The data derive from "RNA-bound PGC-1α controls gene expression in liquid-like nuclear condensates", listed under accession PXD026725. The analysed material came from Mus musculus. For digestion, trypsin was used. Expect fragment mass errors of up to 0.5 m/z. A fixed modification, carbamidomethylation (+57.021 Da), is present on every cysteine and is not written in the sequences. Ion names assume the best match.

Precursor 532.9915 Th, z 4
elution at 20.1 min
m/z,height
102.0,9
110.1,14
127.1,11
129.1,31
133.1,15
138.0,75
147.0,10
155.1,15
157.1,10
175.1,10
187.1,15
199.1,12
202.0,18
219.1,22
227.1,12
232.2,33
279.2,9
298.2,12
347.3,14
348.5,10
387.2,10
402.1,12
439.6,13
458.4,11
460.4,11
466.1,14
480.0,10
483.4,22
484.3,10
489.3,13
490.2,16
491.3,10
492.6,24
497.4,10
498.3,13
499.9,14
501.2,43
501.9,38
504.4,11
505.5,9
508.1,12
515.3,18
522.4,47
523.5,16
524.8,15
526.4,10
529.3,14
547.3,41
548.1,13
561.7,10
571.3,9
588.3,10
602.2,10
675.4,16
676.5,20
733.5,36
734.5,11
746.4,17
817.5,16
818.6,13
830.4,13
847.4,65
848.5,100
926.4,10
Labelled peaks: 129.1 -> y1-H2O | 147.0 -> y1 | 199.1 -> b2-NH3 | 298.2 -> b5++ | 387.2 -> y3-NH3 | 483.4 -> y13+++ or y4-H2O | 490.2 -> b4-H2O | 501.2 -> y4 | 508.1 -> b4 | 522.4 -> y10++ | 571.3 -> y5-NH3 | 588.3 -> y5 | 602.2 -> y11++ | 675.4 -> y6 | 746.4 -> y7 | 817.5 -> y8 | 926.4 -> b8
Proposed peptides:
  KSYESSEDCPEAASSPTRK - 0.99
Precursor mass error: -0.5 ppm
Bond coverage: 10 of 18
Residues the ladder does not order: K1-E4, S6-D8, P10-E11, P16-R18